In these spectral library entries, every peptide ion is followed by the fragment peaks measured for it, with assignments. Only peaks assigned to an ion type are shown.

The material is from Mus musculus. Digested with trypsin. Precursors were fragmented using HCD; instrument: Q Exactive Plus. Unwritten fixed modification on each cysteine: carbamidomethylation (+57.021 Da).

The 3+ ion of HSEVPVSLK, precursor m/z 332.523
70.066	86	imm P
72.082	73	imm V
84.045	6	imm E-H2O
84.082	57	imm K-NH3
86.097	100	imm L/I
110.072	24	imm H
129.103	50	y1-H2O
130.087	28	y1-NH3
147.113	55	y1
169.134	11	int VP-CO
187.108	5	int VS
197.129	7	int VP
225.099	19	b2
260.197	11	y2
272.179	7	y5^2
284.161	10	int PVS
336.131	10	b3-H2O
347.230	25	y3
354.141	32	b3
425.214	8	a4
446.298	14	y4
453.209	34	b4
543.351	15	y5
Certainty: 0.99

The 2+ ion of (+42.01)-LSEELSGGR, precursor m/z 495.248
84.045	27	imm E-H2O
86.097	100	imm L/I
102.056	35	imm E
128.107	72	a1
175.119	18	y1
215.139	22	a2
217.082	6	int SE
225.123	19	b2-H2O
243.133	11	b2
289.162	7	y3
354.166	7	b3-H2O
376.194	22	y4
489.279	18	y5
618.320	23	y6
747.362	33	y7
834.396	26	y8
Certainty: 0.85